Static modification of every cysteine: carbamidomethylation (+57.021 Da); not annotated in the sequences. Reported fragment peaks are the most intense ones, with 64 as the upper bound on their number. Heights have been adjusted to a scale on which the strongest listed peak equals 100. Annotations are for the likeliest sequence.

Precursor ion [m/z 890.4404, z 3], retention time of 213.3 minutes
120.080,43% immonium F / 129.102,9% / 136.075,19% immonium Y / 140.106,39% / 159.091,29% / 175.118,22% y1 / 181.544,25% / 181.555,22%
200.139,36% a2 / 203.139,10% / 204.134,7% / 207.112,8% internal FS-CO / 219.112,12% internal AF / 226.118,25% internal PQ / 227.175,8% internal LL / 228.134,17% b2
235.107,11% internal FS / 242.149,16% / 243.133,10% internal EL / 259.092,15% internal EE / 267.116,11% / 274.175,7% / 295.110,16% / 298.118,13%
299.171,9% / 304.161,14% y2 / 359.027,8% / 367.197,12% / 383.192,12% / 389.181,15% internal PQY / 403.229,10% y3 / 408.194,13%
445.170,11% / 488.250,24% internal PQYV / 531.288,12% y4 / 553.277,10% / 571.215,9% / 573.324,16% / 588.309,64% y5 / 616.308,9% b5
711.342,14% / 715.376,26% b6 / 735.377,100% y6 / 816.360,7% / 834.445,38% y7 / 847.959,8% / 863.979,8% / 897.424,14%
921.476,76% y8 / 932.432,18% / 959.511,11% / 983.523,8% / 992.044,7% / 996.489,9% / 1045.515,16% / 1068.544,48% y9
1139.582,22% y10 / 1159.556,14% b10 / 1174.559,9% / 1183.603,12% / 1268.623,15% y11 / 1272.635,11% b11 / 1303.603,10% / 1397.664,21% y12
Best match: NLPQYVSN[Deamidated]ELLEEAFSVFGQVER (95%)
Modified residues: deamidation on N8 | Molecular formula: C120H181N29O40 | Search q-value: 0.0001 | Source protein: Non-POU domain-containing octamer-binding protein (NONO, Q15233) | Observed mass: 2668.299 Da

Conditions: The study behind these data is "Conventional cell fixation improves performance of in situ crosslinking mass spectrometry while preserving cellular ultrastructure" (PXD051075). Species listed for the study: Escherichia coli and Homo sapiens. Sample details: strain: A549; material: cells; treatment: 4% formaldehyde fixation; dose: 1 mM labeling reagent; time: 30 min labeling; medium: Ham's F-12K with 10% FBS. Cleaved with trypsin. Instrument = Orbitrap Eclipse; fragmentation = HCD.